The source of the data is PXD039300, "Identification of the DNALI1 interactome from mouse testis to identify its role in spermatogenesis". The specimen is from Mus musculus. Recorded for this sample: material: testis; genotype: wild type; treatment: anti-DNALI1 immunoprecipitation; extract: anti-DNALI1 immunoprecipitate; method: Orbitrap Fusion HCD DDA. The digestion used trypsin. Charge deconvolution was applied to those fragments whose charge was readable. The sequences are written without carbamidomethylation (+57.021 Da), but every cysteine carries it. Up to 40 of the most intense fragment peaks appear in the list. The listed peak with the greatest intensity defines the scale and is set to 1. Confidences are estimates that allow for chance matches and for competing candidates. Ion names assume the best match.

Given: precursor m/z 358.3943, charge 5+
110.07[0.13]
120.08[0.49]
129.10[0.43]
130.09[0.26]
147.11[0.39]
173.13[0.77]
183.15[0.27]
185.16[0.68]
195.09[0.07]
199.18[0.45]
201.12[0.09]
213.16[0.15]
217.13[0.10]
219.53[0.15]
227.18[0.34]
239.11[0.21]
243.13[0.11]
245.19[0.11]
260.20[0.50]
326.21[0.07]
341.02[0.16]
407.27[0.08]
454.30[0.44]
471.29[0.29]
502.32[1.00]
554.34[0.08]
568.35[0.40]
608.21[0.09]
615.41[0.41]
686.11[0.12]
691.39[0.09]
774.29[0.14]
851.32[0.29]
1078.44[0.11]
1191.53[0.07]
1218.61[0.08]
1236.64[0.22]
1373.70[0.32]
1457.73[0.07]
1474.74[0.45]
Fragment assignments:
a2: 173.13
y2: 260.20
immonium F: 120.08
y12: 1474.74
y1-H2O: 129.10
y1: 147.11
y11: 1373.70
y1-NH3: 130.09
y10: 1236.64
immonium H: 110.07
y5: 691.39
b2: 201.12
y4: 554.34
y3: 407.27
y12-NH3: 1457.73
Sequence: ISITHDTSKNHFFLK
How sure: 99%
Mods: none
Molecular formula: C82H126N22O23
Bonds covered: 9 of 14
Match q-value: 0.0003
Measured neutral mass: 1786.935 Da